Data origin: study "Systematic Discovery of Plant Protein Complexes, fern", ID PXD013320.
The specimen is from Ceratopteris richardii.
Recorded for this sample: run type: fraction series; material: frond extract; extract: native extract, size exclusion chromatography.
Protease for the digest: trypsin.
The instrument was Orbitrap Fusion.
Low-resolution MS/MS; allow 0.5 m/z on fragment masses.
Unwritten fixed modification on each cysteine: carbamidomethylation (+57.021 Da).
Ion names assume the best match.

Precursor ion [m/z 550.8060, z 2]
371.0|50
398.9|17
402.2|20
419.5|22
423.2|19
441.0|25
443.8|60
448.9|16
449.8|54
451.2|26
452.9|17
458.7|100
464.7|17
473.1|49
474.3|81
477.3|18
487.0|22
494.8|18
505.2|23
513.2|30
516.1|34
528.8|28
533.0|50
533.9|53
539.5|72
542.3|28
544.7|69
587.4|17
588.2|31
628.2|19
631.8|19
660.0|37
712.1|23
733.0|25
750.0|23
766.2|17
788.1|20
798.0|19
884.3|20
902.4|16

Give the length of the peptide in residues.
It has 10 residues.

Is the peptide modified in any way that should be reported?
No modification to report.

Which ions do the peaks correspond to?
402.2 = y3 +VKR | 473.1 = y4 +A | 588.2 = y5 +D | 788.1 = y7 +EA | 458.7 = y8²⁺ +Q | 513.2 = b5 | 628.2 = b6 +D

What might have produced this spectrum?
AIQEADAVKR
How sure: fairly confident